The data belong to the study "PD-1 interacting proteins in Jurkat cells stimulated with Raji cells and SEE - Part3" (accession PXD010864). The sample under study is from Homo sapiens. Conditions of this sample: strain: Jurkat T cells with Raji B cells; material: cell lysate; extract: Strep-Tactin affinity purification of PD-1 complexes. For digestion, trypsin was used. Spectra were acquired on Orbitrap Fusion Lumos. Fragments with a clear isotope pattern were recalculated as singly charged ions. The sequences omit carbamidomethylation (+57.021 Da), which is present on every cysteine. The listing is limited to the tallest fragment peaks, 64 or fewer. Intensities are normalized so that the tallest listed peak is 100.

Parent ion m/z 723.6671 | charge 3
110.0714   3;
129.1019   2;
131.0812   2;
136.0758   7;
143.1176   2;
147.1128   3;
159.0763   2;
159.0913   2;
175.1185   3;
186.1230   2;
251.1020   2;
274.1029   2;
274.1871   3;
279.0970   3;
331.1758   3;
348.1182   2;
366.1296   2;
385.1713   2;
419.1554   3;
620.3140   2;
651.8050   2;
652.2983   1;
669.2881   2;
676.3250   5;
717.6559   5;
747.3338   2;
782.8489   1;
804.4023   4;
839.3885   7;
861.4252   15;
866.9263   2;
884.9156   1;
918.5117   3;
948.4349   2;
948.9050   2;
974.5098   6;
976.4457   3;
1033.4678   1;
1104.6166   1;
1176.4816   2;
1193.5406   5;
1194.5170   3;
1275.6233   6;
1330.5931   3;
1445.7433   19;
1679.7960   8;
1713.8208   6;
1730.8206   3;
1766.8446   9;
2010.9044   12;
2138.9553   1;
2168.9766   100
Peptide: no reliable match
Precursor neutral mass: 2167.979 Da